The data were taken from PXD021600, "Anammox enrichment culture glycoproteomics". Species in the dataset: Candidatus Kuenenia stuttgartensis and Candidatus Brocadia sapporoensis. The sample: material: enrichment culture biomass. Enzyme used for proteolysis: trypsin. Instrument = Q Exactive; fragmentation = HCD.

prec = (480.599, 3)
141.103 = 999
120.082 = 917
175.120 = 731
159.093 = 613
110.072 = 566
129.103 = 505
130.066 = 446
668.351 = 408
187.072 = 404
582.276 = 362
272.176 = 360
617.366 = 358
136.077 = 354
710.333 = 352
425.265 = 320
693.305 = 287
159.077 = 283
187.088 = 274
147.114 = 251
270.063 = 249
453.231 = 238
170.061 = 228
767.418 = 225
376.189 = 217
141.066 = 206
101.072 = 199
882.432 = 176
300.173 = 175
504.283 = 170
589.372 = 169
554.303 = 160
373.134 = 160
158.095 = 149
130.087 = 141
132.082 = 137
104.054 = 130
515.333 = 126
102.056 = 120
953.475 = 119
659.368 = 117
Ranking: {"KLDFIIQEMFR": 0.99}
PTMs: none; Molecular formula: C67H106N16O17S; Calculated monoisotopic mass: 1438.7643 Da; Explained intensity: 35%; Bonds covered: 6 of 10; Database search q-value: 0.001; Protein match: YicC family protein (yicC, Q1Q4T4); Precursor neutral mass: 1438.775 Da; Order taken from the database: K1-F4, M9-F10
Fragment annotation:
m/z 175.120: y1
m/z 453.231: y3
m/z 582.276: y4
m/z 710.333: y5
m/z 504.283: b4
m/z 617.366: b5
m/z 158.095: y1-17
m/z 693.305: y5-17
m/z 589.372: a5
m/z 376.189: int. LDF
m/z 101.072: imm(Q)
m/z 102.056: imm(E)
m/z 104.054: imm(M)
m/z 120.082: imm(F)
Likely interfering peptide: LWADADVNEHLR, charge 3, m/z 480.24; its peaks: b2 300.173, y3 425.265, y4 554.303, y5 668.351, y6 767.418